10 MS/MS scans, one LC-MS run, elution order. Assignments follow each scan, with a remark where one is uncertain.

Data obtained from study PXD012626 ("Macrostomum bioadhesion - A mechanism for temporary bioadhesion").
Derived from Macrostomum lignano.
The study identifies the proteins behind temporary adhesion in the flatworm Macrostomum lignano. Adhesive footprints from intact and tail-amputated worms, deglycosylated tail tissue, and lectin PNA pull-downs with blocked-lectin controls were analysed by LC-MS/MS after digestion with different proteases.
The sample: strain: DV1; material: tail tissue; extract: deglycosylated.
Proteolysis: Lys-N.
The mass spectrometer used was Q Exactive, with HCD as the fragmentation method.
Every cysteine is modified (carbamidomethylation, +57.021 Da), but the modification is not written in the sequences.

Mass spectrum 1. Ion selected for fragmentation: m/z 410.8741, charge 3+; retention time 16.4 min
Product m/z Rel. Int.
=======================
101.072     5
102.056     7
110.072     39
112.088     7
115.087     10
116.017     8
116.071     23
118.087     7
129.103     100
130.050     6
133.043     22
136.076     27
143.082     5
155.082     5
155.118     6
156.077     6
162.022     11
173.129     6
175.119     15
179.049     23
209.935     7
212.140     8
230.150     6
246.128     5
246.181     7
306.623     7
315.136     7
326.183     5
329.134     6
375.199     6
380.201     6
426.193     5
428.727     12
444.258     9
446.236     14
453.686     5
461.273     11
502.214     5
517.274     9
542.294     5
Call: KCHACIGGTKV (confidence 90%)
Modifications: only the fixed ones; Formula: C50H87N17O15S2; Precursor error: -0.3 ppm; Backbone bonds with an ion: 5 of 10
Peak assignments: 110.072: H immonium, 118.087: y1+, 133.043: C(cam) immonium, 246.181: y2+, 329.134: b5++, 426.193: b3+, 461.273: y5+

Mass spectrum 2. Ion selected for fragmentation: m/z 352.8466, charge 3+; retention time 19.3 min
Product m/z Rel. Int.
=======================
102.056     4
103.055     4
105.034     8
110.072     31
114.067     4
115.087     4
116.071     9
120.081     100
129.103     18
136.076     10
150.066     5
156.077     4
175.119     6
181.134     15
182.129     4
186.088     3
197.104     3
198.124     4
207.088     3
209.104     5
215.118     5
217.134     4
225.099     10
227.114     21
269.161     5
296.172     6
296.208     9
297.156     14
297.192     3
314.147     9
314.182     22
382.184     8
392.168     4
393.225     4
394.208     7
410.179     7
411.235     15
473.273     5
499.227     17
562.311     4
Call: KANPFGGASHA (confidence 99%)
Modifications: none; Formula: C46H69N15O14; Precursor error: +3.0 ppm; Backbone bonds with an ion: 5 of 10
Peak assignments: 110.072: H immonium, 120.081: F immonium, 182.129: b2-H2O+, 186.088: internal-AN, 197.104: internal-SH-CO, 207.088: internal-SH-H2O, 209.104: y2-H2O+, 225.099: internal-SH, 227.114: y2+, 296.172: b3-H2O+, 297.156: b3-NH3+, 314.147: y3+, 314.182: b3+, 393.225: b4-H2O+, 394.208: b4-NH3+, 411.235: b4+, 499.227: y6+

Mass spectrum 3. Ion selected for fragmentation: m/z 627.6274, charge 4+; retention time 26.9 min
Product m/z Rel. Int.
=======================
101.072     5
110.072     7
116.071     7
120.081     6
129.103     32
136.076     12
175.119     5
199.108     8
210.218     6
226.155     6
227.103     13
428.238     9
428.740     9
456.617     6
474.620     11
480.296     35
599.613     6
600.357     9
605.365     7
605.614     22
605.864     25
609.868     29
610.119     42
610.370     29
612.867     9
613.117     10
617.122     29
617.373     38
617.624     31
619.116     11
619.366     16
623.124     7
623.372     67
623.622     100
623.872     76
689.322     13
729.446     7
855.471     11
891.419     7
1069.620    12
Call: KRVTIMPKDIQLARRIRGERA (confidence 60%)
Peak assignments: 101.072: Q immonium, 480.296: y12+++, 623.124: precursor-H2O++++, 623.372: precursor-NH3++++, 623.622: precursor-NH3++++ 13C, 623.872: precursor-NH3++++ 13C2, 729.446: b6+, 1069.620: b9+

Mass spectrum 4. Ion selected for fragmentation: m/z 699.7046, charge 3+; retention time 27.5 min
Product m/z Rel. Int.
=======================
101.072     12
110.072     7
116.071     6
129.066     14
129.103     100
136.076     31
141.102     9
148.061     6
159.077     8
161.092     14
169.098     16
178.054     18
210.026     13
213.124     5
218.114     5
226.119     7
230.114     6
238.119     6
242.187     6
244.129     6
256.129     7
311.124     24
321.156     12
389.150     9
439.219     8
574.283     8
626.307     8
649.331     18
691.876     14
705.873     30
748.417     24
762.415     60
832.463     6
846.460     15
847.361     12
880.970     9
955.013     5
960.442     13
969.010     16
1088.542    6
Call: KAWRDGRGAGQNIIPASTGAA (confidence 90%)
Modifications: none; Formula: C89H145N31O28; Precursor error: +2.1 ppm; Backbone bonds with an ion: 6 of 20
Peak assignments: 101.072: Q immonium, 161.092: y2+, 218.114: y3+, 230.114: internal-TGA, 238.119: internal-PAS-H2O, 256.129: internal-PAS, 574.283: y7+, 649.331: b12++, 705.873: b13++, 762.415: b14++, 846.460: b16++, 880.970: b17-H2O++, 969.010: b19++
Likely co-fragmented peptide: KDSQICDLKYE, 2+, precursor 699.84. Ions: 148.061: y1+, 244.129: b2+, 311.124: y2+, 439.219: y3+, 847.361: b7+, 960.442: b8+, 1088.542: b9+

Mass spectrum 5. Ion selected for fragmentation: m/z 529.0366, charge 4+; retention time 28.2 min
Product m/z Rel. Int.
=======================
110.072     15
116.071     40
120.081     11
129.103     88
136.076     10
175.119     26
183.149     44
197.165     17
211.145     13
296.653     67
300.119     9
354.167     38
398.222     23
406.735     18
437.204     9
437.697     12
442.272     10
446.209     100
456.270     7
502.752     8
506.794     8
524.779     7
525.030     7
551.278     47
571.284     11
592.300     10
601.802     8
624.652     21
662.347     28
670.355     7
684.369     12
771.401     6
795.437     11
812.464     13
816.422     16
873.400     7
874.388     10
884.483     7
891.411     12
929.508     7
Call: KIGRIEDVTPIPSDCTRR (confidence 99%)
Modifications: only the fixed ones; Formula: C88H153N29O29S; Precursor error: +3.0 ppm; Backbone bonds with an ion: 10 of 17
Peak assignments: 175.119: y1+, 183.149: internal-PI-CO, 211.145: internal-PI, 296.653: y4++, 300.119: internal-PSD, 354.167: y5++, 398.222: b7-NH3++, 406.735: b7++, 437.204: y7-H2O++, 437.697: y7-NH3++, 446.209: y7++, 456.270: b8++, 502.752: y8++, 506.794: b9++, 524.779: precursor-NH3++++, 525.030: precursor-NH3++++ 13C, 551.278: y9++, 592.300: y4+, 601.802: y10++, 624.652: y16+++, 662.347: y17+++, 795.437: b7-NH3+, 812.464: b7+, 873.400: y7-H2O+, 874.388: y7-NH3+, 891.411: y7+

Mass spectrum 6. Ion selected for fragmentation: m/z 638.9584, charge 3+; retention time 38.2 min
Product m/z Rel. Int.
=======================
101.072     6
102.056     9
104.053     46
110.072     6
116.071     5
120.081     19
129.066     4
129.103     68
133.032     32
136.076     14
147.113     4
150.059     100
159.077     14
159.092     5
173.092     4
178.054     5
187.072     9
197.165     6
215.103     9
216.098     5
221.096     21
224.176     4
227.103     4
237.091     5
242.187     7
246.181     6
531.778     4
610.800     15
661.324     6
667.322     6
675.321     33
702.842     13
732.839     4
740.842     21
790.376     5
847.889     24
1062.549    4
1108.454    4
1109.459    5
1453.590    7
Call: KLSEQAERYDEMVDAM (confidence 90%)
Modifications: none; Formula: C79H127N21O30S2; Precursor error: +1.8 ppm; Backbone bonds with an ion: 7 of 15
Peak assignments: 101.072: Q immonium, 102.056: E immonium, 104.053: M immonium, 136.076: Y immonium, 150.059: y1+, 159.077: internal-DA-CO, 187.072: internal-DA, 215.103: internal-VD, 221.096: y2+, 224.176: b2-H2O+, 242.187: b2+, 610.800: b10++, 675.321: b11++, 740.842: b12++, 790.376: b13++, 847.889: b14++

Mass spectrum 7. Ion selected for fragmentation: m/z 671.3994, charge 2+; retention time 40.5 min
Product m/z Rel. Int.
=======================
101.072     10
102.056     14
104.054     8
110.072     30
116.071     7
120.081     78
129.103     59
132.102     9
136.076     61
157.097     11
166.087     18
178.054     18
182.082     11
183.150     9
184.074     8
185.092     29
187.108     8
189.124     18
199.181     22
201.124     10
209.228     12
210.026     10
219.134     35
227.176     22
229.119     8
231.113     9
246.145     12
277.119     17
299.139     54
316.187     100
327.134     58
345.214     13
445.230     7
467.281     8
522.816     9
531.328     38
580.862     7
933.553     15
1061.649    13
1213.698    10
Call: KPLRLPLQDVY (confidence 90%)
Modifications: none; Formula: C63H104N16O16; Precursor error: +2.0 ppm; Backbone bonds with an ion: 3 of 10
Peak assignments: 101.072: Q immonium, 136.076: Y immonium, 182.082: y1+, 522.816: b9-NH3++, 531.328: b9++, 580.862: b10++, 1061.649: b9+, 1213.698: y10+

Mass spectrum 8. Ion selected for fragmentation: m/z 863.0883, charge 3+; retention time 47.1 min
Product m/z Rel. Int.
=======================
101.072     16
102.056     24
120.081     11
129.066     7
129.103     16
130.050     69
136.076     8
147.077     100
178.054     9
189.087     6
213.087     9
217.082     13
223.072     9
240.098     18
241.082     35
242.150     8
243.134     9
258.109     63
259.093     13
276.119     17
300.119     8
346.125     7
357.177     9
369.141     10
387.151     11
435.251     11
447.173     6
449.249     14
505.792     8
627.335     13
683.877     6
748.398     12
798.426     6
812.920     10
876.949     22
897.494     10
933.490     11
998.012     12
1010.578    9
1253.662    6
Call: KREQQQVIQDLEEQLETSEEQ (confidence 99%)
Modifications: none; Formula: C106H175N31O44; Precursor error: +0.8 ppm; Backbone bonds with an ion: 12 of 20
Peak assignments: 101.072: Q immonium, 102.056: E immonium, 129.066: y1-H2O+, 130.050: y1-NH3+, 147.077: y1+, 189.087: internal-TS, 217.082: internal-SE, 242.150: internal-IQ, 243.134: internal-LE, 258.109: y2-H2O+, 259.093: y2-NH3+, 276.119: y2+, 346.125: internal-SEE, 357.177: internal-IQD, 387.151: y3-H2O+, 447.173: internal-ETSE, 449.249: b7++, 505.792: b8++, 627.335: b10++, 683.877: b11++, 748.398: b12++, 798.426: b6+, 812.920: b13++, 876.949: b14++, 897.494: b7+, 933.490: b15++, 998.012: b16++, 1010.578: b8+, 1253.662: b10+

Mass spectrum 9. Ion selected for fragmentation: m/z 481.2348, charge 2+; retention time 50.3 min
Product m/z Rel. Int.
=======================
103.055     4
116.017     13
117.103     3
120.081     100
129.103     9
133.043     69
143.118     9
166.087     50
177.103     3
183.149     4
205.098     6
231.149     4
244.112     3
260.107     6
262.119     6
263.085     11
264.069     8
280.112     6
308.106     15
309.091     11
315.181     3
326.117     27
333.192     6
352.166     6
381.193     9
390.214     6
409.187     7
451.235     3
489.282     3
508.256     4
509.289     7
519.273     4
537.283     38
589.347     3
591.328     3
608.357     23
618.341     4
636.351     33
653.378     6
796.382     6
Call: KGFGFVCF (confidence 99%)
Modifications: only the fixed ones; Formula: C47H64N10O10S; Precursor error: +2.4 ppm; Backbone bonds with an ion: 5 of 7
Peak assignments: 120.081: F immonium, 133.043: C(cam) immonium, 166.087: y1+, 177.103: internal-GF-CO, 205.098: internal-GF, 260.107: internal-VC, 262.119: internal-GFG, 308.106: y2-H2O+, 315.181: b3-H2O+, 326.117: y2+, 333.192: b3+, 352.166: internal-FGF, 390.214: b4+, 409.187: internal-GFGF, 451.235: internal-FGFV, 509.289: a5+, 519.273: b5-H2O+, 537.283: b5+, 608.357: a6+, 618.341: b6-H2O+, 636.351: b6+, 796.382: b7+

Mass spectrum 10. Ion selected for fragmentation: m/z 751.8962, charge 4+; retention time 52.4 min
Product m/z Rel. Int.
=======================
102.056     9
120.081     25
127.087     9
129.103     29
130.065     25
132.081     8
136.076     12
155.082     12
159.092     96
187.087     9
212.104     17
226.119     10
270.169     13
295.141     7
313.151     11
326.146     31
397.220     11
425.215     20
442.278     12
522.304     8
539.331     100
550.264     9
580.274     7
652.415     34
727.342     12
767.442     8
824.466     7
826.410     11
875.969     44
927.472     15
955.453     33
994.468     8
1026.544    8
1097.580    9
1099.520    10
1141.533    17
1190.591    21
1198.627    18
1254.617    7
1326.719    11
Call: KNSSYFVEWIPNNVKTAVCDIPPRGL (confidence 90%)
Modifications: only the fixed ones; Formula: C136H210N36O39S; Precursor error: +9.3 ppm; Backbone bonds with an ion: 15 of 25
Peak assignments: 102.056: E immonium, 120.081: F immonium, 136.076: Y immonium, 159.092: W immonium, 212.104: internal-PN, 226.119: b2-NH3+, 270.169: y5++, 313.151: b3-NH3+, 326.146: internal-PNN, 425.215: internal-PNNV, 442.278: y4+, 522.304: y5-NH3+, 539.331: y5+, 580.274: b5+, 652.415: y6+, 727.342: b6+, 767.442: y7+, 826.410: b7+, 875.969: y16++, 927.472: y8+, 955.453: b8+, 1026.544: y9+, 1097.580: y10+, 1141.533: b9+, 1198.627: y11+, 1254.617: b10+, 1326.719: y12+